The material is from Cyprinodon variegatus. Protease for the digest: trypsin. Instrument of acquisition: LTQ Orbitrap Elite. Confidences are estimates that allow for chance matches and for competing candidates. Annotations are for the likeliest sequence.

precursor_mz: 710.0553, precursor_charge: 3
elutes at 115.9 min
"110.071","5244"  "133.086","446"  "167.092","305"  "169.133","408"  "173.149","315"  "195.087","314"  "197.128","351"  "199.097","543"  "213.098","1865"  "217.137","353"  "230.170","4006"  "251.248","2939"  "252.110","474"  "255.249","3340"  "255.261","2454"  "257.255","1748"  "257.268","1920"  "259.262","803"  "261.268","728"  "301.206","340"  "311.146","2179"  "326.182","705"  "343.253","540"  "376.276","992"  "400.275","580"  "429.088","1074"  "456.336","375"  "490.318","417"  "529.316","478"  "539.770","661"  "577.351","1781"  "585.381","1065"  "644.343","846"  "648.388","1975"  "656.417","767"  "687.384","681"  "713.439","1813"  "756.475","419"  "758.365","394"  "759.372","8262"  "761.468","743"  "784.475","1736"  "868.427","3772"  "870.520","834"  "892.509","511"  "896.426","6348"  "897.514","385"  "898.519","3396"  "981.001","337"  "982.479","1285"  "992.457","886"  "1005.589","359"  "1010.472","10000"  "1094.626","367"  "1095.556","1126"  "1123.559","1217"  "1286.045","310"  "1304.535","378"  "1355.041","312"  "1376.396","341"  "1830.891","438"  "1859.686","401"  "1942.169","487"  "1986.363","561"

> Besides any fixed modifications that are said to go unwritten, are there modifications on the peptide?
Reportable modification: yes; a TMT 6/10/11-plex tag on the N-terminus, deamidation on N4 and a TMT 6/10/11-plex tag on K15.

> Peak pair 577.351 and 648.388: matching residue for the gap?
A difference of 71.037 is observed; it matches alanine (A), residue mass 71.037.

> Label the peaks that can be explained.
y1 at 376.28, y2 at 490.32, y3 at 577.35, y4 at 648.39, y5 at 761.47, y6 at 892.51, y7 at 1005.59, b1 at 301.21, b2 at 400.28, b3 at 529.32, b4 at 644.34, b5 at 759.37, b6 at 896.43, b7 at 1010.47, b8 at 1123.56, b7-H2O at 992.46, b14-NH3²⁺ at 868.43, a7 at 982.48, a8 at 1095.56, int. HN at 252.11, imm H at 110.07, whole tag at 230.17

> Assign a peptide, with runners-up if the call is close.
(+229.16)-AVEN(+0.98)DHNILMIASNK(+229.16)
Probability: 99%

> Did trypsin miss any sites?
Count: 0.

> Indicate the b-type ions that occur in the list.
b1, b2, b3, b4, b5, b6, b7 and b8.

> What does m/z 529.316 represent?
The signal at m/z 529.316 corresponds to b3, namely the first 3 residues (AVE), charge 1+.

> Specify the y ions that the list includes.
y1, y2, y3, y4, y5, y6 and y7.